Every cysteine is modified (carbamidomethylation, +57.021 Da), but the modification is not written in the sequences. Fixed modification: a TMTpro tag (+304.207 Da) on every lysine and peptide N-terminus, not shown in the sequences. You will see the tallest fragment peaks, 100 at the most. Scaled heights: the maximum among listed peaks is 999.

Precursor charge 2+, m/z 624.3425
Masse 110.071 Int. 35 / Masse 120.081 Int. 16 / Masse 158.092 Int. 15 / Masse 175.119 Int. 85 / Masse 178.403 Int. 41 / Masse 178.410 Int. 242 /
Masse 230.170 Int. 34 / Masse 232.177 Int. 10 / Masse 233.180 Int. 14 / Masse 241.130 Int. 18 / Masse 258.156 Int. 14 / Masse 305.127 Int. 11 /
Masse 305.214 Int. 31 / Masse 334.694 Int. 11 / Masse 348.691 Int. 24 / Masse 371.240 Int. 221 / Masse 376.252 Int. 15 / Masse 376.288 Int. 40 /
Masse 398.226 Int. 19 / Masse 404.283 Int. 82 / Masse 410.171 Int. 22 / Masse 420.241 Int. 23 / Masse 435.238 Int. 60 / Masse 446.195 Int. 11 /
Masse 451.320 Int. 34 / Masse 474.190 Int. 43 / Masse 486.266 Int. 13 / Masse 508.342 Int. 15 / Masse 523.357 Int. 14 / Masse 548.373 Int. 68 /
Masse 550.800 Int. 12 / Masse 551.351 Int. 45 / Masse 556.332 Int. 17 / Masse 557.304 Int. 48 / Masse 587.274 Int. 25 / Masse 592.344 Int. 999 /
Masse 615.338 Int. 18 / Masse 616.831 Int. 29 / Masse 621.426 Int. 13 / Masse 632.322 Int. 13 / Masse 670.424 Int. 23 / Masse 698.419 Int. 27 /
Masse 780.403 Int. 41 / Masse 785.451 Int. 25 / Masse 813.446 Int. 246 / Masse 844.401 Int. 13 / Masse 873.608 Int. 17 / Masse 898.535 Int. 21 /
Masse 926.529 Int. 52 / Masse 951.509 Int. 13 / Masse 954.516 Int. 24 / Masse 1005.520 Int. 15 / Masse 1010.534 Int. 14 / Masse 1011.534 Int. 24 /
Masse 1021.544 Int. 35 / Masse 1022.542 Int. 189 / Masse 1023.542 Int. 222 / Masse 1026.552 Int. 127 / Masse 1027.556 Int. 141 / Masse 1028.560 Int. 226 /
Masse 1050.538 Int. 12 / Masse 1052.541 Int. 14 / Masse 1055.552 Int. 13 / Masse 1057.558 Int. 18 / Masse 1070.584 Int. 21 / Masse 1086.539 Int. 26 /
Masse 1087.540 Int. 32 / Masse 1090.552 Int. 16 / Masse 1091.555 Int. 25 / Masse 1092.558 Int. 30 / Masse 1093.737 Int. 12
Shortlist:
* VFFDLM[Oxidation]R (prob. 0.99)
Mods: oxidation on M6
Error: -0.0 ppm
Bond coverage: 6 of 6
Neutral mass: 1246.670 Da
Order not shown by the fragments: none
Interpreted peaks:
F immonium: 120.081
y1-NH3: 158.092
y1: 175.119
y2-CH4SO: 258.156
y2-NH3: 305.127
cleaved tag: 305.214
y3-CH4SO: 371.240
a1: 376.288
b1: 404.283
y3: 435.238
y4-CH4SO: 486.266
a2: 523.357
b2: 551.351
precursor-CH4SO²⁺: 592.344
precursor-H2O²⁺: 615.338
a3: 670.424
b3: 698.419
y6-CH4SO: 780.403
a4: 785.451
b4: 813.446
y6: 844.401
a5: 898.535
b5: 926.529
b6-H2O: 1055.552

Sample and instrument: The sample comes from Homo sapiens. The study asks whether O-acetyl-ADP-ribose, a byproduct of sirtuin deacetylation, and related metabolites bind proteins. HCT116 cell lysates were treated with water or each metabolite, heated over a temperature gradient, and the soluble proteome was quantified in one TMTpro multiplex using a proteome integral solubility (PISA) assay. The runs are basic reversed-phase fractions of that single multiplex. Conditions of this sample: strain: HCT116; material: cell lysate; extract: soluble fraction after 48-58 °C heat gradient; multiplexed treatments: water control, O-acetyl-ADP-ribose, ADP-ribose, nicotinamide, NAD, AMP (1 mM each). Peptides were produced with trypsin as the protease. Acquisition details: instrument Orbitrap Fusion Lumos, fragmentation HCD.